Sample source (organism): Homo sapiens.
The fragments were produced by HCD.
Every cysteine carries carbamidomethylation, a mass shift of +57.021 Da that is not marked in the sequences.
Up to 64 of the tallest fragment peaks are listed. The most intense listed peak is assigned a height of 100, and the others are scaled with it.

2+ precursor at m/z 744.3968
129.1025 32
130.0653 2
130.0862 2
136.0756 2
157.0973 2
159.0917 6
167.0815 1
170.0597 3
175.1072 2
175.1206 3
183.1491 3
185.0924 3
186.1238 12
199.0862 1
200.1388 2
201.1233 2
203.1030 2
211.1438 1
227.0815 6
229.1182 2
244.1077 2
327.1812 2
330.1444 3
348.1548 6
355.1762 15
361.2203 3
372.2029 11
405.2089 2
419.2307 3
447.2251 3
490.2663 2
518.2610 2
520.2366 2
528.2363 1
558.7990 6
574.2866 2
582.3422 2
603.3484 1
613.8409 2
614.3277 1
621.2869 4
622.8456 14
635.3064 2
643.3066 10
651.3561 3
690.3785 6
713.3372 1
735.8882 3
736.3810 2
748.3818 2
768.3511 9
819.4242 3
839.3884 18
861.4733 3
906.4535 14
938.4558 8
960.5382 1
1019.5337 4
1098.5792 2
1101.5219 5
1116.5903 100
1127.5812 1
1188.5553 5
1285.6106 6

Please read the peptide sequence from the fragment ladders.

Precursor m/z 744.3968 at 2+ works out to 1486.779 Da neutral mass.

In the y series, reading runs from the C-terminus and begins at water plus a proton (19.018):
y1 175.1206: +156.1028 = R
y3 361.2203: +186.0997 = a gap that could be S + V
y4 490.2663: +129.0460 = E
y5 603.3484: +113.0821 = L/I
y6 690.3785: +87.0301 = S
y7 819.4242: +129.0457 = E
y8 906.4535: +87.0293 = S
y9 1019.5337: +113.0802 = L/I
y10 1116.5903: +97.0566 = P
End of the y ladder to MH+: 371.20 = a stretch of undetermined residues

b ladder, starting at 1.007 for a proton, read from the N-terminus:
b2 244.1077: +243.1004 = a gap that could be D + Q, or E + N, or G + W
b3 372.2029: +128.0952 = K
b5 582.3422: +210.1393 = a gap that could be L/I + P
b ion 1127.5812: +545.2390 = a stretch of undetermined residues
Step from the final b ion to the whole peptide (MH+ - H2O): 342.19 = a gap that could be R + W

Sequence with mass gaps: (243.1004 Da)KPLSESLE(186.0997 Da)R. Any L could be I.

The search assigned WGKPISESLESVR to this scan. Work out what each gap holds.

WG accounts for the 243.1004 gap (calc. 243.101).
SV accounts for the 186.0997 gap (calc. 186.100).
Whole peptide: calculated 1486.778 Da, measured 1486.779.

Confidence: 99%
Annotation:
- y1 +R, 175.1206
- y3 +SV, 361.2203
- y4 +E, 490.2663
- y5 +L, 603.3484
- y6 +S, 690.3785
- y7 +E, 819.4242
- y8 +S, 906.4535
- y9 +I, 1019.5337
- y10 +P, 1116.5903
- y10^2, 558.7990
- y11^2 +K, 622.8456
- y12^2 +G, 651.3561
- b2 +WG, 244.1077
- b3 +K, 372.2029
- b5 +PI, 582.3422
- b10, 1127.5812
- y10-H2O, 1098.5792
- y11-H2O^2, 613.8409
- y11-NH3^2, 614.3277
- b3-NH3, 355.1762
- parent-NH3^2, 735.8882
- internal PI-CO, 183.1491
- internal GK, 186.1238
- internal IS, 201.1233
- internal PI, 211.1438
- imm(W), 159.0917